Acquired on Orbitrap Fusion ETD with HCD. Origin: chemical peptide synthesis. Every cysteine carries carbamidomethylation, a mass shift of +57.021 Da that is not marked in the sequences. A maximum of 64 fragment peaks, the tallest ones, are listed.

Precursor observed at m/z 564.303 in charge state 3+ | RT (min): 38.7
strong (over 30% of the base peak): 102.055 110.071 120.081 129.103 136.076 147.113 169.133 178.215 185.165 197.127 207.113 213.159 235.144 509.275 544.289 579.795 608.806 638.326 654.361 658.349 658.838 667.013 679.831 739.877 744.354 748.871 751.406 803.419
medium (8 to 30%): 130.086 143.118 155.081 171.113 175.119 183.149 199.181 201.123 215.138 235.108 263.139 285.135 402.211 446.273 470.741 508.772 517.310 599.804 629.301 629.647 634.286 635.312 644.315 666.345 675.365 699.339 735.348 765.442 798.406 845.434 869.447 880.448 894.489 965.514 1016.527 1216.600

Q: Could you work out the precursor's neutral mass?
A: (m/z − 1.00728) × 3 = 1689.887 Da.

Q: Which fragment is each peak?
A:
y1+: 175.119
y4+: 446.273
y5+: 517.310
y6+: 654.361
y8+: 869.447
y9+: 1016.527
y9++: 508.772
y10++: 544.289
y11+: 1216.600
y11++: 608.806
y12++: 658.349
y13++: 739.877
b2+: 213.159
b6+: 675.365
y11-H2O++: 599.804
a2+: 185.165
imm(E): 102.055
imm(H): 110.071
imm(F): 120.081
imm(Y): 136.076

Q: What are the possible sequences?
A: LVYVEAFSQHAITGR
Confidence: 0.99